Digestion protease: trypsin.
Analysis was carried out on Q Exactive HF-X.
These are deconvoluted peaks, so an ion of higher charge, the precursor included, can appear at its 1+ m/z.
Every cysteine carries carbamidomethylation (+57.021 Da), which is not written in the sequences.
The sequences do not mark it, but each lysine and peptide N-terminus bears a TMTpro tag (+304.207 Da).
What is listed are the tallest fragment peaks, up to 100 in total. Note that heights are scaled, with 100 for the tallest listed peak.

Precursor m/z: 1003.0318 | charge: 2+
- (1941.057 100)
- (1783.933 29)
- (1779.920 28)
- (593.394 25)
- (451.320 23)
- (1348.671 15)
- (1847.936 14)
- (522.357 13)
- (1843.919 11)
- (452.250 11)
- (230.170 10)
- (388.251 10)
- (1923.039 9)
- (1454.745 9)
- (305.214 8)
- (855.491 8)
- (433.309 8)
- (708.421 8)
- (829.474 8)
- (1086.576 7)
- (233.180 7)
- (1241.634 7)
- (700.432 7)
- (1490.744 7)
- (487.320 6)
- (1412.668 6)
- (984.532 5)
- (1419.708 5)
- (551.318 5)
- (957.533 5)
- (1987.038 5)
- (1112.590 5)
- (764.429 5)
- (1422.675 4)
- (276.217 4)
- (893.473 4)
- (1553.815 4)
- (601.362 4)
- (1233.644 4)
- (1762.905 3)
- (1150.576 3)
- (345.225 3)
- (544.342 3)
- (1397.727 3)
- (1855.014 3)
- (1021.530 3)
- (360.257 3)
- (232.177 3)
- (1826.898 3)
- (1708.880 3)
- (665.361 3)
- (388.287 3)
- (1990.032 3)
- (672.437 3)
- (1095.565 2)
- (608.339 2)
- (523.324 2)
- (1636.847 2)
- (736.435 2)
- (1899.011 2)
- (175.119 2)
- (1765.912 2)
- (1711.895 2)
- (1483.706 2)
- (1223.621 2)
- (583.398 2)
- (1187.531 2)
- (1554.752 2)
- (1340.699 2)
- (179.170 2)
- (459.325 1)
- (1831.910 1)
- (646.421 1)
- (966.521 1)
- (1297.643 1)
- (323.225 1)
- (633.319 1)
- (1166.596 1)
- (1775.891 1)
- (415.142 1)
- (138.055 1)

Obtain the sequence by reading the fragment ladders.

The neutral mass calculated from the precursor m/z 1003.0318 and charge 2+ is 2004.049 Da.

y-ion series, C-terminus onward, starting at 19.018 (water plus a proton):
y1 451.320: +432.302 = K(+304.21)
y2 522.357: +71.037 = A
y3 593.394: +71.037 = A
y4 708.421: +115.027 = D
y5 855.491: +147.070 = F
y6 984.532: +129.041 = E
y7 1112.590: +128.058 = Q
y8 1241.634: +129.044 = E
y9 1340.699: +99.065 = V
y10 1397.727: +57.028 = G
y11 1454.745: +57.018 = G
y12 1553.815: +99.070 = V
Delta (MH+ - last y): 451.24 = M(+15.99) with the terminal +304.21

b-ion ladder, read starting at the N-terminus, from a single proton (1.007):
b1 452.250: +451.243 = M(+15.99) with the terminal +304.21
b2 551.318: +99.068 = V
b3 608.339: +57.021 = G
b4 665.361: +57.022 = G
b5 764.429: +99.068 = V
b6 893.473: +129.044 = E
b7 1021.530: +128.057 = Q
b8 1150.576: +129.046 = E
b9 1297.643: +147.067 = F
b10 1412.668: +115.025 = D
b11 1483.706: +71.038 = A
b12 1554.752: +71.046 = A
Beyond the last b ion, up to the whole peptide (MH+, less water): 432.29 = K(+304.21)

The matching sequence is M[Oxidation]VGGVEQEFDAAK, which has a calculated mass of 2004.048 Da.

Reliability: very high, 99%
Assignments: y3 593.394, y1 451.320, b10-CH4SO 1348.671, y2 522.357, b1 452.250, y11 1454.745, intact tag 305.214, y5 855.491, y1-H2O 433.309, y4 708.421, b6-CH4SO 829.474, b8-CH4SO 1086.576, y8 1241.634, b5-CH4SO 700.432, b12-CH4SO 1490.744, b2-CH4SO 487.320, b10 1412.668, y6 984.532, b11-CH4SO 1419.708, b2 551.318, b7-CH4SO 957.533, y7 1112.590, b5 764.429, b6 893.473, y12 1553.815, b4-CH4SO 601.362, b9-CH4SO 1233.644, b8 1150.576, b3-CH4SO 544.342, y10 1397.727, b7 1021.530, b4 665.361, y7-NH3 1095.565, b3 608.339, a2 523.324, a5 736.435, b11 1483.706, y8-H2O 1223.621, b12 1554.752, y9 1340.699, y6-H2O 966.521, b9 1297.643